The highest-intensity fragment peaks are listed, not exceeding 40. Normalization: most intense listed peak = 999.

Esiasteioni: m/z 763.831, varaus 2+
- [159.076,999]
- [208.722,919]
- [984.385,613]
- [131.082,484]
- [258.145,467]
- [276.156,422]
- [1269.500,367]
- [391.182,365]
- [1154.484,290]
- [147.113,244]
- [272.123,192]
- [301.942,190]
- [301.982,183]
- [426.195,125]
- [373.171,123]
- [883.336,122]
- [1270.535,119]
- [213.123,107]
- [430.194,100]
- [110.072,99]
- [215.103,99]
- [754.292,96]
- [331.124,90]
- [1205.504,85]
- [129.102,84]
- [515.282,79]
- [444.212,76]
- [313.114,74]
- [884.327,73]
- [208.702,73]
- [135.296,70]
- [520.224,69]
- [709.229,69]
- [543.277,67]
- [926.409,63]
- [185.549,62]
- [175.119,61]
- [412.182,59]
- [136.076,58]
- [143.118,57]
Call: SAVDGLTEM(+15.99)SEN(+0.98)EK, confident
Mods: oxidation on M9 and deamidation on N12 | Molecular formula: C60H99N15O29S | Monoisotopic mass: 1525.6454 Da | Explained intensity: 62% | Backbone bonds with an ion: 11 of 13 | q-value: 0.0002 | Measured neutral mass: 1525.647 Da
What each peak is: 159.08: b(2) | 984.39: y(8) | 131.08: a(2) | 258.15: b(3) | 276.16: y(2) | 391.18: y(3) | 1154.48: y(10) | 147.11: y(1) | 272.12: internal-VDG | 373.17: b(4) | 883.34: y(7) | 430.19: b(5) | 215.10: internal-VD | 754.29: y(6) | 129.10: y(1)-H2O | 515.28: a(6) | 520.22: y(4) | 543.28: b(6) | 412.18: b(5)-H2O

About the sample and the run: The sample was taken from Arabidopsis thaliana. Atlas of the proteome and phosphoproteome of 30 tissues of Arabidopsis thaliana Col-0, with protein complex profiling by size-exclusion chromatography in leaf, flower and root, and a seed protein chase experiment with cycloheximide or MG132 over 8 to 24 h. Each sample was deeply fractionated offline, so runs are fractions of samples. Recorded for this sample: strain: Columbia-0; genotype: wild type. Proteolysis: trypsin. Tandem mass spectra were obtained on Q Exactive HF by means of HCD fragmentation.